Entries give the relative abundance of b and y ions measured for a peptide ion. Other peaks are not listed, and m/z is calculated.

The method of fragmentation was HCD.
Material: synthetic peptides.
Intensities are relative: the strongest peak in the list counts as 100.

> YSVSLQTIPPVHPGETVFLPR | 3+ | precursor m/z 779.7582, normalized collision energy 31
175.12[3] = y1,
251.10[5] = b2,
431.25[9] = y7^2,
437.20[2] = b4,
508.28[1] = y9^2,
576.81[4] = y10^2,
674.87[6] = y12^2,
723.40[100] = y13^2,
732.44[1] = y6,
779.94[8] = y14^2,
830.46[3] = y15^2,
894.49[3] = y16^2,
918.50[3] = y8,
951.04[1] = y17^2,
994.55[1] = y18^2,
1015.56[22] = y9,
1152.62[5] = y10,
1251.68[1] = y11,
1348.74[5] = y12,
1445.79[18] = y13

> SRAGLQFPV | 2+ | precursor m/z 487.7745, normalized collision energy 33
118.09[1] = y1,
215.14[100] = y2,
243.15[1] = b5^2,
244.14[1] = b2,
307.17[2] = b6^2,
315.18[1] = b3,
362.21[7] = y3,
372.20[2] = b4,
380.71[2] = b7^2,
429.24[1] = b8^2,
485.28[8] = b5,
613.34[39] = b6,
760.41[38] = b7

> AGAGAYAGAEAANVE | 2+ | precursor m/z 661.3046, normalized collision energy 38
129.07[23] = b2,
148.06[100] = y1,
200.10[23] = b3,
247.13[43] = y2,
257.12[38] = b4,
328.16[36] = b5,
491.22[27] = b6,
562.26[21] = b7,
619.28[26] = b8,
690.32[15] = b9,
819.36[28] = b10,
890.40[24] = b11,
961.44[7] = b12

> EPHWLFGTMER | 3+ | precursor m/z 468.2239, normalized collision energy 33
175.12[31] = y1,
218.10[2] = y3^2,
227.10[1] = b2,
268.63[3] = y4^2,
304.16[24] = y2,
364.16[7] = b3,
435.20[49] = y3,
536.25[26] = y4,
550.24[8] = b4,
593.27[100] = y5,
663.32[10] = b5,
740.34[19] = y6,
867.41[1] = b7

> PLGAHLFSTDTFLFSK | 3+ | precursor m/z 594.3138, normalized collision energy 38
147.11[25] = y1,
211.14[14] = b2,
234.14[59] = y2,
238.63[42] = b5^2,
268.17[12] = b3,
295.18[20] = b6^2,
339.20[20] = b4,
368.71[5] = b7^2,
381.21[55] = y3,
476.26[100] = b5,
494.30[26] = y4,
520.26[11] = b10^2,
570.79[6] = b11^2,
589.35[23] = b6,
641.37[15] = y5,
644.32[2] = b12^2,
721.87[2] = y12^2,
736.41[7] = b7,
742.41[14] = y6,
823.45[3] = b8,
842.44[3] = y15^2,
857.44[8] = y7,
958.49[6] = y8,
1039.52[5] = b10,
1045.52[17] = y9,
1140.57[5] = b11,
1192.59[14] = y10,
1287.64[5] = b12,
1305.67[5] = y11

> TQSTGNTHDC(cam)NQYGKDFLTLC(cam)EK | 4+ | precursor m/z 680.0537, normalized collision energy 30
147.11[7] = y1,
230.11[54] = b2,
276.16[6] = y2,
317.15[5] = b3,
436.19[12] = y3,
549.27[9] = y4,
650.32[24] = y5,
676.64[4] = y16^3,
687.34[6] = y11^2,
710.32[4] = y17^3,
761.34[5] = b20^3,
767.34[16] = y19^3,
801.02[25] = y20^3,
830.03[100] = y21^3,
872.72[4] = y22^3,
888.41[5] = y14^2,
910.47[10] = y7,
945.92[7] = y15^2,
1014.45[12] = y16^2,
1025.50[22] = y8,
1150.51[7] = y19^2,
1210.61[9] = y10